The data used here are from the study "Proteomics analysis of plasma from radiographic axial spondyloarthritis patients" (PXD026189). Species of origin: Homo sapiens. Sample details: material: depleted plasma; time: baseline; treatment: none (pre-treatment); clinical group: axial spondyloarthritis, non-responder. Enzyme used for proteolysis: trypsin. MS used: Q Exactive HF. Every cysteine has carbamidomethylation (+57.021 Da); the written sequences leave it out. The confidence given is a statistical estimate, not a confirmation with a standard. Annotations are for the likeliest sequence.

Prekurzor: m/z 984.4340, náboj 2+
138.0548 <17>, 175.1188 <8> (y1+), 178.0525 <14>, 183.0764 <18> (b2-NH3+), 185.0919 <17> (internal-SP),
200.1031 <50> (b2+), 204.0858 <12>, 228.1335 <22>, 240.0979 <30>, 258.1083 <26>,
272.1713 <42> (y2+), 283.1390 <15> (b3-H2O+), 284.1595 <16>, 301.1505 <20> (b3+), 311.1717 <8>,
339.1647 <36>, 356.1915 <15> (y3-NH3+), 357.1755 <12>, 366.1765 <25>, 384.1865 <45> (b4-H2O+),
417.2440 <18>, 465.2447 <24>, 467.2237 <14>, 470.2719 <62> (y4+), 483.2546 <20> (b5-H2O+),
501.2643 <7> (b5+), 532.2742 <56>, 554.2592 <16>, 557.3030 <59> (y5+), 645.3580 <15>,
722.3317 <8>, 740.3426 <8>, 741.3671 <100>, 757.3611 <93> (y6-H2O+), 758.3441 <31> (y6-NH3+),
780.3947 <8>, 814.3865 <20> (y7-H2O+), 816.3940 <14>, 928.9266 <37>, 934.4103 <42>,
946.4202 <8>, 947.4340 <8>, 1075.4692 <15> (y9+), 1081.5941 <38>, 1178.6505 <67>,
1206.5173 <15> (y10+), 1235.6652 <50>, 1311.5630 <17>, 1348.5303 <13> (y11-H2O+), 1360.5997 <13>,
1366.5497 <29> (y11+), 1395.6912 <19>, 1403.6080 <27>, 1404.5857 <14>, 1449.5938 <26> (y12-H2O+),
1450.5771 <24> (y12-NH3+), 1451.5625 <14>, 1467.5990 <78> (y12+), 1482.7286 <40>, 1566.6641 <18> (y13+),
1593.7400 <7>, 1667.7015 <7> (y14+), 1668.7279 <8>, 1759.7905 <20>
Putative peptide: AQTTVTCMENGW(+31.99)SPTPR
Chance of being right: 85%
Competing matches: none of these [15%]
PTMs: dioxidation on W12; Formula: C80H126N24O30S2; Calculated monoisotopic mass: 1966.8513 Da; Matched intensity: 45%; Bond coverage: 11 of 16; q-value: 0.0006; From protein: Complement factor H (CFH, P08603); Position in protein: 425-441; Species: Homo sapiens; Neutral mass: 1966.853 Da; Residues the ladder does not order: A1-Q2, E9-W12, P14-T15